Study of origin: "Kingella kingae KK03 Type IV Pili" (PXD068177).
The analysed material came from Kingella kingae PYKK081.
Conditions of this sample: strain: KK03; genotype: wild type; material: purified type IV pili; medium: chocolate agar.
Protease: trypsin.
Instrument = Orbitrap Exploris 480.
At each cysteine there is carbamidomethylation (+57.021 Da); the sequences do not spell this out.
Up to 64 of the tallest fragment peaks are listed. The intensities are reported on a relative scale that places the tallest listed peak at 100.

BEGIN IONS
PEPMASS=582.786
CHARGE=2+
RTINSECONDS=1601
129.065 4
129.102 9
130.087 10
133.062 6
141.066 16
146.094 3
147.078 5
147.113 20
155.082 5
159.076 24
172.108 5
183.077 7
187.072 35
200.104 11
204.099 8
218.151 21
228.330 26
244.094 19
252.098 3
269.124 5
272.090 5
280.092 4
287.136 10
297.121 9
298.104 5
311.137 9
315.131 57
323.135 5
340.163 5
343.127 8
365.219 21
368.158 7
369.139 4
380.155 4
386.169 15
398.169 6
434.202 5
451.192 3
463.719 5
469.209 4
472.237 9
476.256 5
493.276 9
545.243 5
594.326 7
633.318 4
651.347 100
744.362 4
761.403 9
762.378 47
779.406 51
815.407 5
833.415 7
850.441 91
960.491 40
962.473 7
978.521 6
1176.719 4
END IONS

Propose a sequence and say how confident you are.
#1 ADQAQGTQFAK, high, 99%

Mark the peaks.
129.102 y1-H2O; 130.087 y1-NH3; 147.113 y1; 159.076 a2; 172.108 int QA-CO; 187.072 b2; 200.104 int QA; 218.151 y2; 244.094 int DQ; 287.136 a3; 297.121 b3-H2O; 298.104 b3-NH3; 315.131 b3; 365.219 y3; 368.158 b4-H2O; 369.139 b4-NH3; 386.169 b4; 434.202 int GTQF; 476.256 y4-NH3; 493.276 y4; 594.326 y5; 651.347 y6; 761.403 y7-H2O; 762.378 y7-NH3; 779.406 y7; 833.415 y8-NH3; 850.441 y8; 960.491 y9-H2O

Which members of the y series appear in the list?
y1, y2, y3, y4, y5, y6, y7 and y8.

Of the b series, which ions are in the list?
b2, b3 and b4.

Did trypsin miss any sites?
There are none.

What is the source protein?
Lipoprotein (NCTC10529_01511, A0AAX2J5E4), residues 237 to 247.